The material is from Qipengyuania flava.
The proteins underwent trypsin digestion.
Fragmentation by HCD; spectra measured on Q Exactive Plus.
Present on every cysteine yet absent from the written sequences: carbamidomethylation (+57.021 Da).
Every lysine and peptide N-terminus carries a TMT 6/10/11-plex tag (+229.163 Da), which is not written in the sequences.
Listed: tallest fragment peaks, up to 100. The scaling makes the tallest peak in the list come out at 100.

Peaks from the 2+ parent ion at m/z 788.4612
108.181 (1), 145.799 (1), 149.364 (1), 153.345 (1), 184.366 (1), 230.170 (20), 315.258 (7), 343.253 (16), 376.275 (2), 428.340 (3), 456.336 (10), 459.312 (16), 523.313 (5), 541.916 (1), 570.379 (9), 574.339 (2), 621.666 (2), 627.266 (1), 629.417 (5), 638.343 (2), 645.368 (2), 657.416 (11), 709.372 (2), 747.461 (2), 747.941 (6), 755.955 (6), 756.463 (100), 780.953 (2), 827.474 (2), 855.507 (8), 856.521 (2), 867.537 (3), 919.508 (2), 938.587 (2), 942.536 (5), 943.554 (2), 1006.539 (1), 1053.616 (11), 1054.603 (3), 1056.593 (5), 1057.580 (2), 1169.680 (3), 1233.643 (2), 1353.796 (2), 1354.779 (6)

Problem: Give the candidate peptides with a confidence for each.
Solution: LINSPIADM[Oxidation]K
P(correct): 99%
Alternatives: none

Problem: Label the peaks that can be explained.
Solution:
mz,ion
756.46,parent-CH4SO++
230.17,whole tag
343.25,b1
459.31,y2-CH4SO
1053.62,b8
657.42,b4
456.34,b2
570.38,b3
855.51,y6-CH4SO
315.26,a1
523.31,y2
1056.59,y8-CH4SO
629.42,a4
867.54,b6
428.34,a2
376.28,y1
574.34,y3-CH4SO
919.51,y6
709.37,y4
638.34,y3
938.59,b7
1006.54,y7

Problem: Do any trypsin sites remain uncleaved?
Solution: The peptide contains none.

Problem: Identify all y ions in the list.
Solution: y1, y2, y3, y4, y6 and y7.